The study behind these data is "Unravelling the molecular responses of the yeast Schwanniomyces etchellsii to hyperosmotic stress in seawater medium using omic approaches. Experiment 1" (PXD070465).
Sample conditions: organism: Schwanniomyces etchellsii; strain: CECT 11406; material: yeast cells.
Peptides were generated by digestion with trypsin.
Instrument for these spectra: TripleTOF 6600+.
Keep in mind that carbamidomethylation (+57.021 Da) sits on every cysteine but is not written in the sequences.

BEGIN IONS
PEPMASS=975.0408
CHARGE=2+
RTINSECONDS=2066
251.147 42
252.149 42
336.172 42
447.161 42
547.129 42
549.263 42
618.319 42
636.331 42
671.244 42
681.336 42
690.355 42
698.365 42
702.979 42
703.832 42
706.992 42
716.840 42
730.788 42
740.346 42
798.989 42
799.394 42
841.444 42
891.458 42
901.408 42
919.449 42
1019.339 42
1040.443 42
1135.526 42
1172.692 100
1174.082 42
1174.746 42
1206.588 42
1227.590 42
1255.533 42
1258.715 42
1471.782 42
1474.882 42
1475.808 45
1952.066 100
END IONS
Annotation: 1471.782 is y(13); 251.147 is b(2); 690.355 is b(6); 841.444 is y(15)-NH3++
Best hit: LHNIPDEYLADLLPVVK
Match confidence: 60%
Other candidates: none of these (40%)
Precursor neutral mass: 1948.067 Da